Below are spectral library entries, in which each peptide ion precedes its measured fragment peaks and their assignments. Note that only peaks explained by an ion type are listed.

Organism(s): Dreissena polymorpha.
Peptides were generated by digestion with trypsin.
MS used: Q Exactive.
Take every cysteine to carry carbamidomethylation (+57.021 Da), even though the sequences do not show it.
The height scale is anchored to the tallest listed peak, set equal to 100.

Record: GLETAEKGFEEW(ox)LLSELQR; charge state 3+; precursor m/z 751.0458
171.113 ... 18 b2
175.119 ... 37 y1
201.123 ... 29 LS internal
242.149 ... 6 LQ internal
243.133 ... 7 LE internal
286.150 ... 6 y2-NH3
303.175 ... 7 y2
401.202 ... 6 b4
416.262 ... 15 y3
545.305 ... 19 y4
614.326 ... 7 y5-H2O
632.335 ... 100 y5
745.421 ... 94 y6
858.509 ... 35 y7
933.462 ... 7 b9
976.482 ... 7 y16(2+)
1060.578 ... 14 y8
1173.544 ... 6 b11-H2O
1189.621 ... 7 y9
1191.550 ... 24 b11
1318.646 ... 7 y10
1522.755 ... 10 y12
How sure: 90%